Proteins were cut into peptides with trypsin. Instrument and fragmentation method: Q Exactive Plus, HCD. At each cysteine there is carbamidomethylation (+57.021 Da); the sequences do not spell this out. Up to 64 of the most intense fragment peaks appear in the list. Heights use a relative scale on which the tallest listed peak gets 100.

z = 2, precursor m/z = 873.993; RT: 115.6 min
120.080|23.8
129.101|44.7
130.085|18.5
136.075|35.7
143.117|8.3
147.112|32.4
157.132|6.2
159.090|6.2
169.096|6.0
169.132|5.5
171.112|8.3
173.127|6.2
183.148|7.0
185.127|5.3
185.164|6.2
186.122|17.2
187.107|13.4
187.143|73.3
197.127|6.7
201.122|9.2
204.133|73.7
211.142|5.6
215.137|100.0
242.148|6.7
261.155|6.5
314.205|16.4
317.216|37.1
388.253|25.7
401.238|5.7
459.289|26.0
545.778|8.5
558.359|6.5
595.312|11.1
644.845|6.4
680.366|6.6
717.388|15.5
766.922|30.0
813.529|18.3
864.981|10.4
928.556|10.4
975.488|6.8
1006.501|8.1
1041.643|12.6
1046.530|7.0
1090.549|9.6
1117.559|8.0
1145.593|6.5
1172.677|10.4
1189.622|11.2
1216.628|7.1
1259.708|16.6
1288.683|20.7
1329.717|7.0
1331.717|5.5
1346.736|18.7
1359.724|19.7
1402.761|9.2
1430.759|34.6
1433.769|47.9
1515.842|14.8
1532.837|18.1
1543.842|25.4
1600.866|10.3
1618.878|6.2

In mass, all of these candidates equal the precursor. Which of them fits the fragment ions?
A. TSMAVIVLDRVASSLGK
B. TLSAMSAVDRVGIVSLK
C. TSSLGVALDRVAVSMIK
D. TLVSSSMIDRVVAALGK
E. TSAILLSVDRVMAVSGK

Result: D, TLVSSSMIDRVVAALGK. For the b and y ions, the match counts are 6 for A, 5 for B, 2 for C, 30 for D and 4 for E.

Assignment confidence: 99%
Annotation: 215.137 [b2] | 204.133 [y2] | 187.143 [a2] | 1433.769 [y14] | 129.101 [y1-18] | 317.216 [y3] | 1430.759 [b14] | 147.112 [y1] | 766.922 [y15^2] | 459.289 [y5] | 388.253 [y4] | 1543.842 [b15] | 1288.683 [b12] | 1359.724 [b13] | 1346.736 [y13] | 130.085 [y1-17] | 813.529 [y8] | 1532.837 [y15] | 186.122 [y2-18] | 1259.708 [y12] | 314.205 [b3] | 717.388 [y14^2] | 1515.842 [a15] | 187.107 [y2-17] | 1041.643 [y10] | 1189.622 [b11] | 595.312 [b11^2] | 1172.677 [y11] | 864.981 [p-18^2] | 928.556 [y9] | 1600.866 [b16] | 1090.549 [b10] | 1402.761 [a14] | 545.778 [b10^2] | 171.112 [int VA] | 143.117 [int VA-28] | 1329.717 [y13-17] | 242.148 [int VAA] | 197.127 [b2-18] | 680.366 [b13^2] | 558.359 [y6] | 644.845 [b12^2] | 157.132 [int AL-28] | 401.238 [b4] | 185.127 [int AL]